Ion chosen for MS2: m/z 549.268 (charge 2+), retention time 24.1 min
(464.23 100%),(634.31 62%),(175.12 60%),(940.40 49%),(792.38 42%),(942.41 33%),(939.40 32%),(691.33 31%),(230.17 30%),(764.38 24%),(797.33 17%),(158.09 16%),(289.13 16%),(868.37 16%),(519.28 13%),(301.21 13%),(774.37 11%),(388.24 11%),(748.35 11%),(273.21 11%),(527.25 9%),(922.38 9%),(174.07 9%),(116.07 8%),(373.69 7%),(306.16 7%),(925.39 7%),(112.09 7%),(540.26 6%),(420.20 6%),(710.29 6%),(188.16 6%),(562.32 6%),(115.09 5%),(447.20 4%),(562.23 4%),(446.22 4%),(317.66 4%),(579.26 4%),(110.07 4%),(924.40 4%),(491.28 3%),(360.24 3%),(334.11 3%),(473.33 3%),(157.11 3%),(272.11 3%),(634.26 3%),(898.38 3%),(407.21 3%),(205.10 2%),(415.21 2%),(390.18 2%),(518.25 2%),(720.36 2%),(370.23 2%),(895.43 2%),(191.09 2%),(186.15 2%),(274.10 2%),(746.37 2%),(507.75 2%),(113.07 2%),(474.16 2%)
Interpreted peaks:
ion	m/z
y1 +R	175.12
y2 +M	306.16
y3 +T	407.21
y4 +G	464.23
y5 +D	579.26
y6 +M	710.29
y7 +S	797.33
b1 +(+229.16)-A	301.21
b2 +S	388.24
b3 +M	519.28
b4 +D	634.31
b5 +G	691.33
b6 +T	792.38
y1-H2O	157.11
y1-NH3	158.09
y2-NH3	289.13
y3-NH3	390.18
y4-H2O	446.22
y4-NH3	447.20
y5-NH3	562.23
b2-H2O	370.23
b6-H2O	774.37
a1	273.21
a2	360.24
a3	491.28
a6	764.38
precursor-H2O²⁺	540.26
DGT internal	274.10
SMD internal	334.11
imm. R-NH3	112.09
intact tag	230.17
Putative peptide: (+229.16)-ASMDGTMR
Assignment confidence: 0.99
Chemical formula: C40[13C]4H77N12[15N]O15S2 | Calculated monoisotopic mass: 1096.5208 Da | Matched intensity: 67% | Bond coverage: 7 of 7 | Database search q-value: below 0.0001 | Protein match: Low-density lipoprotein receptor-related protein 2 (Lrp2, A2ARV4) | Protein's organism: Mus musculus | Observed mass: 1096.521 Da

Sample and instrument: This one is from Mus musculus. Proteolytic enzyme: trypsin. How were the spectra acquired? On Orbitrap Exploris 240, using HCD.